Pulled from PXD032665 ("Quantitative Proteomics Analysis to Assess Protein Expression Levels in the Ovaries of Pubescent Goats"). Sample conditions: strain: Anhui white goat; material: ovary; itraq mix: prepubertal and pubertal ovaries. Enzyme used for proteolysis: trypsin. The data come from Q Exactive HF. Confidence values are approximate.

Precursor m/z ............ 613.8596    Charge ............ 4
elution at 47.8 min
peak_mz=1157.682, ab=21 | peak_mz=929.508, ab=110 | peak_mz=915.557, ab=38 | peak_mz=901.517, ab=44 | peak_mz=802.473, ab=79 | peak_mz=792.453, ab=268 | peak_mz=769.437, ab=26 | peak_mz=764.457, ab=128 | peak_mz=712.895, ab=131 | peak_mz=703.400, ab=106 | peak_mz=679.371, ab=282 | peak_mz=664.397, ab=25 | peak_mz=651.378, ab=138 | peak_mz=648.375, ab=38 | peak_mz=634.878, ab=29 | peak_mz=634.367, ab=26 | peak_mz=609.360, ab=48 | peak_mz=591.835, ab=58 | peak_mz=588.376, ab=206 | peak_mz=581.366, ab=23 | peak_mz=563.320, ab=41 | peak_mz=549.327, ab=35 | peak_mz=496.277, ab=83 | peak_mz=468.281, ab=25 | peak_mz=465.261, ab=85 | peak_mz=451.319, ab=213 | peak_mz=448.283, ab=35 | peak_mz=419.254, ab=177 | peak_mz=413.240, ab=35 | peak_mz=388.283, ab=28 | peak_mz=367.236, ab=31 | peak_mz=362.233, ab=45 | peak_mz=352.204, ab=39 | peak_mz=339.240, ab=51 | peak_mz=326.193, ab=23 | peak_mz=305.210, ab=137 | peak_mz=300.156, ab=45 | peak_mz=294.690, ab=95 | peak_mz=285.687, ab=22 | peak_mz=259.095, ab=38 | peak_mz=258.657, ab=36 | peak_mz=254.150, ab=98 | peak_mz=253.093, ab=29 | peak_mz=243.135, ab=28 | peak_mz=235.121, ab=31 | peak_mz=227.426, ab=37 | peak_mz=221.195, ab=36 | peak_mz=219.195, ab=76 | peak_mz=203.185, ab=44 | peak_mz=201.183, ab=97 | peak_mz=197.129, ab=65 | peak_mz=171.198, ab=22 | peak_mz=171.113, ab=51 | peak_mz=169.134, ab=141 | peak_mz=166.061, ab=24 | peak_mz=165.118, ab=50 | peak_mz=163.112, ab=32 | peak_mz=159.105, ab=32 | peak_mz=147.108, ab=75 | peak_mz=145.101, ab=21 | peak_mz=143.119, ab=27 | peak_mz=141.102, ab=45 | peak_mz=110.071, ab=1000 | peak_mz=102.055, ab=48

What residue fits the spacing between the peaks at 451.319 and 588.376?
The gap amounts to 137.057; the matching residue is histidine (H) at residue mass 137.059.

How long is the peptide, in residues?
Residue count: 17.

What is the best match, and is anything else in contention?
[iTRAQ8plex]-GGPYLHPVGLELLVDHK[iTRAQ8plex]
Est. probability: 99%

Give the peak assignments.
102.06: imm(E), 110.07: imm(H), 143.12: int(GL-CO), 169.13: int(PV-CO), 171.11: int(GL), 197.13: int(PV), 235.12: int(HP), 243.14: int(LE), 253.09: int(DH), 254.15: int(PVG), 294.69: y2++, 300.16: int(GLE), 305.21: whole tag, 352.20: y3++, 362.23: b1, 367.24: int(PVGL), 413.24: int(GLEL), 419.25: b2, 451.32: y1, 465.26: b6++, 496.28: int(PVGLE), 563.32: b8++, 588.38: y2, 591.84: b9++, 609.36: precursor-H2O++++, 648.38: b10++, 651.38: a4, 664.40: y9++, 679.37: b4, 703.40: y3, 712.90: b11++, 764.46: a5, 769.44: b12++, 792.45: b5, 802.47: y4, 901.52: a6, 915.56: y5, 929.51: b6, 1157.68: y7

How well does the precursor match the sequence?
The m/z calculates to 613.8598, so the error is -0.3 ppm.

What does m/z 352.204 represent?
At m/z 352.204 the ion is y3++, which denotes the last 3 residues (DHK), charge 2+.

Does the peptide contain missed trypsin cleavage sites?
Missed sites: 0.